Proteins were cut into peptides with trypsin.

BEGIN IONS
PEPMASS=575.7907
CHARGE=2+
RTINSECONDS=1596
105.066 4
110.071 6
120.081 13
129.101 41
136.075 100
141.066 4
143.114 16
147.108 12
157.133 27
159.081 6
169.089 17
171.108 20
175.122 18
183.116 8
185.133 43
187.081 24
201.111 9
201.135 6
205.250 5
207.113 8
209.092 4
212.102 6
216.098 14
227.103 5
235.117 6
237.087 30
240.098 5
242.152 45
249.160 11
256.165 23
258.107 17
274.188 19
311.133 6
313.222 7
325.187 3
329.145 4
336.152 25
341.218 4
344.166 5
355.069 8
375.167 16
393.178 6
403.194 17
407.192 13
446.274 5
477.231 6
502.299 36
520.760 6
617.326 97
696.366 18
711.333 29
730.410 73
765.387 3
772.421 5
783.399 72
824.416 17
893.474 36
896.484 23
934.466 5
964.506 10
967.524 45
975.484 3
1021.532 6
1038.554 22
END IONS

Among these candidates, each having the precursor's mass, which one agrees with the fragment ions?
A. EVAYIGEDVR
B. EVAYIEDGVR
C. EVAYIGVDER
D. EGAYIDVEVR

Chosen: D (EGAYIDVEVR).

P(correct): 99%
Fragment ions: Y immonium at 136.075, y_5 at 617.326, y_6 at 730.410, y_4 at 502.299, y_7 at 893.474, y_2 at 274.188, y_1 at 175.122, b_3 at 258.107, y_8 at 964.506, y_9 at 1021.532, b_3-18 at 240.098